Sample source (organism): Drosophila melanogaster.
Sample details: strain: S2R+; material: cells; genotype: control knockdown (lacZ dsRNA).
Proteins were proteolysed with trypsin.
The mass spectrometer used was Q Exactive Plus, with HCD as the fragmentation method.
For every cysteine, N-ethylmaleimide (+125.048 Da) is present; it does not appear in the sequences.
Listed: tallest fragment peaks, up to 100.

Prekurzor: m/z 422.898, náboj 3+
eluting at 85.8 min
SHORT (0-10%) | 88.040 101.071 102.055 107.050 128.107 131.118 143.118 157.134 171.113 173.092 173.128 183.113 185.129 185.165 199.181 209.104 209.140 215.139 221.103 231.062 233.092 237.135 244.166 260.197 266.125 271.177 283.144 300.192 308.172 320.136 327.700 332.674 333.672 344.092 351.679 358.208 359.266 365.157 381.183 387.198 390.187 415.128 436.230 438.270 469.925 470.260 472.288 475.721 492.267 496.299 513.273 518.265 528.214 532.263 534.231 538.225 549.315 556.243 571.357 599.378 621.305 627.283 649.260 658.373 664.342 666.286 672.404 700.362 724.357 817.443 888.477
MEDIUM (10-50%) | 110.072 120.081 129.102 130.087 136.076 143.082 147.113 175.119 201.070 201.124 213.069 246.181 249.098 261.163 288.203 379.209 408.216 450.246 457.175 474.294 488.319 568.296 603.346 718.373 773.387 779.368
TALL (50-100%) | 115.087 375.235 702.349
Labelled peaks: 175.119 is y1 +R | 288.203 is y2 +L | 375.235 is y3 +S | 488.319 is y4 +L | 603.346 is y5 +D | 718.373 is y6 +D | 817.443 is y7 +V | 888.477 is y8 +A | 513.273 is y9^2 +H | 379.209 is b3 +IQH | 450.246 is b4 +A | 549.315 is b5 +V | 664.342 is b6 +D | 332.674 is b6^2 | 779.368 is b7 +D | 390.187 is b7^2 | 271.177 is y2-NH3 | 358.208 is y3-NH3 | 700.362 is y6-H2O | 436.230 is y8-NH3^2 | 568.296 is y10-H2O^2 | 381.183 is b7-H2O^2 | 308.172 is internal HAV | 88.040 is imm. D | 101.071 is imm. Q | 110.072 is imm. H
Candidate: IQHAVDDLSLR
How sure: very high, 99%
Lower-ranked matches: n/a
Modified residues: none
Elemental formula: C54H91N17O18
Matched intensity: 35%
Protein's organism: Drosophila melanogaster